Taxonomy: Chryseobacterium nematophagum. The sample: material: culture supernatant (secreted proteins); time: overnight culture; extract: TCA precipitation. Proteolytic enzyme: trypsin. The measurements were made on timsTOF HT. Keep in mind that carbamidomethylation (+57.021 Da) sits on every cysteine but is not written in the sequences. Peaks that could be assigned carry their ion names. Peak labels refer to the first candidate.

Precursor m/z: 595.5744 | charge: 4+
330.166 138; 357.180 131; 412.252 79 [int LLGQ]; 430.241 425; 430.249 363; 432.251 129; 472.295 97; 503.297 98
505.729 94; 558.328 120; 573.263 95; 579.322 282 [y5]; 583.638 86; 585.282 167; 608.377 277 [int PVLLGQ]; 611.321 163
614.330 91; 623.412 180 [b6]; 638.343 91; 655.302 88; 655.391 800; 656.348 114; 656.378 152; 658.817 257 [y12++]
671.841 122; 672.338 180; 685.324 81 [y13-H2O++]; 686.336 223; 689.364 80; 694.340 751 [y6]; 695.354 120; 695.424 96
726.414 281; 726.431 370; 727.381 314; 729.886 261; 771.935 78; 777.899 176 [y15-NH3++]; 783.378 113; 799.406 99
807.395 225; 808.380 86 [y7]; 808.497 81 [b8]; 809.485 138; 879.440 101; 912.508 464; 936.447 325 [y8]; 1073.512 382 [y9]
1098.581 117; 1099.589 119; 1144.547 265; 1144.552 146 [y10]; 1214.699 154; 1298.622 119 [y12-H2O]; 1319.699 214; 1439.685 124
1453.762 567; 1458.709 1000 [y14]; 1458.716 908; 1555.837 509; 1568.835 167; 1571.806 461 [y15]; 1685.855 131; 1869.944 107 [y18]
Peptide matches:
1) LSPVLLGQIAATAAHQNDGAYIR | almost certain
Formula: C105H171N31O32 | Cleavages seen: 11 of 22 | Stretches of unproven order: L1-L5, G7-Q8, T12-A13, G19-R23
Looks chimeric with: SELLDQWWAPKPWK/3 at m/z 595.31, with b3 330.17, y3 430.24, y5 655.39, b6 686.34, y6 726.43, y7 912.51, y8 1098.58